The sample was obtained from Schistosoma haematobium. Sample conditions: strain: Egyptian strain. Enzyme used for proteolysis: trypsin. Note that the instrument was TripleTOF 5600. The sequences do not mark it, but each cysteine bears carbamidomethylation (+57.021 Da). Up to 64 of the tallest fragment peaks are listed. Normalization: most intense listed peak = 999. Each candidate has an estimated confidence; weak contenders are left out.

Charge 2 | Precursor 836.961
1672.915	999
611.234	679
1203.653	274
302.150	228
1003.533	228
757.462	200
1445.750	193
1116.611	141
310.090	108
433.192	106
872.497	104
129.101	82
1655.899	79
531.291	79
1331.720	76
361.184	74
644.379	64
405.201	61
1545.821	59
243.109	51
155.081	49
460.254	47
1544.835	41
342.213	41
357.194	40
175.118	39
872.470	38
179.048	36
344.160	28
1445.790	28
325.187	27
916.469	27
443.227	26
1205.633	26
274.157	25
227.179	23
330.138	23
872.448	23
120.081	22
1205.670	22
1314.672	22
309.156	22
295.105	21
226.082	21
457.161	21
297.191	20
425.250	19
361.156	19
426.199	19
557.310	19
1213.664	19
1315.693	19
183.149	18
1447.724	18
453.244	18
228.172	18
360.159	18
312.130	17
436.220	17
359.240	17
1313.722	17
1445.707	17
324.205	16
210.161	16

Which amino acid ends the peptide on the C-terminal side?
Arginine (R).

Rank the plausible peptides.
KVNQSLMDLLAVGER
Certainty: secure
Alternative assignments: none close

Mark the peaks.
175.12 (y1), 210.16 (b2-H2O), 228.17 (b2), 324.21 (b3-H2O), 325.19 (b3-NH3), 342.21 (b3), 344.16 (y3-NH3), 360.16 (internal LMD), 361.18 (y3), 443.23 (y4-NH3), 453.24 (b4-NH3), 460.25 (y4), 531.29 (y5), 557.31 (b5), 644.38 (y6), 757.46 (y7), 872.50 (y8), 916.47 (b8), 1003.53 (y9), 1116.61 (y10), 1203.65 (y11), 1213.66 (b11), 1313.72 (y12-H2O), 1314.67 (y12-NH3), 1331.72 (y12), 1445.75 (y13), 1544.84 (y14), 1672.92 (precursor)

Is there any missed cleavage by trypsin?
1 left uncut: after K1.